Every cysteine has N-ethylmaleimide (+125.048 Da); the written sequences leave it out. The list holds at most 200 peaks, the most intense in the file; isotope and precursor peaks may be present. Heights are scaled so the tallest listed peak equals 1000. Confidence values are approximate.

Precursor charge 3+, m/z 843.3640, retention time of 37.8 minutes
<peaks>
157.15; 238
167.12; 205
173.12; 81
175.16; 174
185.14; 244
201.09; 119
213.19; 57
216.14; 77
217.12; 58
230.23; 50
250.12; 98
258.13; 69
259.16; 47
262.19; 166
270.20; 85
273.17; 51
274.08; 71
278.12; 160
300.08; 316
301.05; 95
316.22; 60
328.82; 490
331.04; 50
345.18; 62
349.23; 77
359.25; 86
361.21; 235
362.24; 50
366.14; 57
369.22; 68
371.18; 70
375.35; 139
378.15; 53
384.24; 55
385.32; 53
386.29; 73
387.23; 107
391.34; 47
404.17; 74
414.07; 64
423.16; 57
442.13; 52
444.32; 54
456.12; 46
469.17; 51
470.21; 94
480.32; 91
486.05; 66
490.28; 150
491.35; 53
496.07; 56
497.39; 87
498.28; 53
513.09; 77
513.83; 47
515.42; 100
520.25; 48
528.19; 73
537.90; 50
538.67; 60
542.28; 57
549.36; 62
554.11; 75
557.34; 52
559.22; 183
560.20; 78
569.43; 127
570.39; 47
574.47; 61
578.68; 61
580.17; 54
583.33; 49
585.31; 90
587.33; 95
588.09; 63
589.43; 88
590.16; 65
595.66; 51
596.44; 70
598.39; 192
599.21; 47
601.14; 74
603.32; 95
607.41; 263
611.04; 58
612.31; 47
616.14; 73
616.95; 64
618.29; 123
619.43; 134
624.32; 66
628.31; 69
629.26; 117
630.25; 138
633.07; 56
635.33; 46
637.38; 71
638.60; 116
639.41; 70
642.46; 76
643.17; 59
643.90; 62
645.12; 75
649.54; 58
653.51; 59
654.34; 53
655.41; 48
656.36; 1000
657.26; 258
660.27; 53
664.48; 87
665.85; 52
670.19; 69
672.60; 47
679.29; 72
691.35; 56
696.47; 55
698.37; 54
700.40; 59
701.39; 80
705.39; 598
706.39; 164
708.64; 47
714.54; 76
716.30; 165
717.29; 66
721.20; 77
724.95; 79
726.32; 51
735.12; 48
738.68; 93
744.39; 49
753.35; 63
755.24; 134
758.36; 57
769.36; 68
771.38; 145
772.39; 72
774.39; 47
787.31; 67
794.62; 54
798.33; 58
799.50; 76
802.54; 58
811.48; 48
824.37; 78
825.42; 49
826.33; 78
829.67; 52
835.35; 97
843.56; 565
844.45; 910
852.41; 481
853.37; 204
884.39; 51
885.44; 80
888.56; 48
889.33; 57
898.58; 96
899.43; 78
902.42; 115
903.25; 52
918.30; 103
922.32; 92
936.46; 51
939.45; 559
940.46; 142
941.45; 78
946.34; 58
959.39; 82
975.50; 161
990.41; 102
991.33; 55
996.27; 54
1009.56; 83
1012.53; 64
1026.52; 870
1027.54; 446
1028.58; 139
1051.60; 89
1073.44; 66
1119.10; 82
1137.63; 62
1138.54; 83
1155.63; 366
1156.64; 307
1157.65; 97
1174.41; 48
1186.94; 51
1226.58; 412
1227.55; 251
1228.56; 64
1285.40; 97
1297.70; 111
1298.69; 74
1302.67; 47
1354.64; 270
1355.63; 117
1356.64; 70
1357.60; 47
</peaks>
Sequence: (+42.01)-AADSQNSGEGNTGAAESSFSQEVSR (0.65)
What each peak is: 157.15 is a2+ or y1-H2O+, 167.12 is b2-H2O+, 175.16 is y1+, 185.14 is b2+, 262.19 is y2+, 300.08 is b3+, 361.21 is y3+, 362.24 is y3+ M+1, 387.23 is b4+, 470.21 is y8++, 490.28 is y4+, 491.35 is y4+ M+1, 607.41 is b13-H2O++, 618.29 is y5+, 629.26 is b6+, 705.39 is y6+, 706.39 is y6+ M+1, 716.30 is b7+, 717.29 is b7+ M+1, 852.41 is y7+, 853.37 is y7+ M+1, 884.39 is b9-H2O+, 902.42 is b9+, 903.25 is b9+ M+1, 939.45 is y8+, 940.46 is y8+ M+1, 959.39 is b10+, 1026.52 is y9+, 1027.54 is y9+ M+1, 1073.44 is b11+, 1138.54 is y10-NH3+, 1155.63 is y10+, 1156.64 is y10+ M+1, 1174.41 is b12+, 1226.58 is y11+, 1227.55 is y11+ M+1, 1297.70 is y12+, 1298.69 is y12+ M+1, 1354.64 is y13+, 1355.63 is y13+ M+1

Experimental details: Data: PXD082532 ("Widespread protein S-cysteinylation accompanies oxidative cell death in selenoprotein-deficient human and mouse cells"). Species in the dataset: Homo sapiens and Mus musculus. Cleaved with trypsin. Instrument: Orbitrap Fusion Lumos; fragmentation: HCD. The fragment scans are low resolution (about ±0.5 m/z).